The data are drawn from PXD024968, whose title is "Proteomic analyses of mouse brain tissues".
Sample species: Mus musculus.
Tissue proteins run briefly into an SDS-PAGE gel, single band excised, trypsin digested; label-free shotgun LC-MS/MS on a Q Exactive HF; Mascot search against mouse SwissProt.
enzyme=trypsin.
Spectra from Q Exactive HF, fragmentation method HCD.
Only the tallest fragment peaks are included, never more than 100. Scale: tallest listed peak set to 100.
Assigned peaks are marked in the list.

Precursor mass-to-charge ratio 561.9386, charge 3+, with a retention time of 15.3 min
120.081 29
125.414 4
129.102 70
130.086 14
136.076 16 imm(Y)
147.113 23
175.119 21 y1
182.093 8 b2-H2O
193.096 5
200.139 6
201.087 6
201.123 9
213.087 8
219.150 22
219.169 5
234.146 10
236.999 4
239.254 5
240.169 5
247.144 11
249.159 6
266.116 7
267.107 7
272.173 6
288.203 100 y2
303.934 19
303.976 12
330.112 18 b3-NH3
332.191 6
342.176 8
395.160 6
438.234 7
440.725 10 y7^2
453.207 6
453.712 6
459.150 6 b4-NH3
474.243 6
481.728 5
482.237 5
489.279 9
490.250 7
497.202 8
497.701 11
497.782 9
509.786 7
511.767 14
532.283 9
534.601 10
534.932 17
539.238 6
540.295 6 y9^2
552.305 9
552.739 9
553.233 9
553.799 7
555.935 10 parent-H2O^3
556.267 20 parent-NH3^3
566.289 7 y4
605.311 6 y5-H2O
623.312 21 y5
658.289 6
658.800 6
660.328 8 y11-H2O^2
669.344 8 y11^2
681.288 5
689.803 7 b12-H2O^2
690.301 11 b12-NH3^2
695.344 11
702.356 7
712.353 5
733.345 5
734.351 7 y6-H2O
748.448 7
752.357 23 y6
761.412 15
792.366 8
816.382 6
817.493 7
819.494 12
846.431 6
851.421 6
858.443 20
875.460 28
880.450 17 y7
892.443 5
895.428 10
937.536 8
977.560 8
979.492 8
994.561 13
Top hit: QAM(ox)EEAKKEGYDLR
Confidence: 99%
PTMs: oxidation on M3
Elemental formula: C70H114N20O26S
Theoretical neutral mass: 1682.7934 Da
Bond coverage: 8 of 13
Source protein: Nebulin (Neb, A0A571BF58)
Location: 3484-3497
Organism: Mus musculus
Observed mass: 1682.794 Da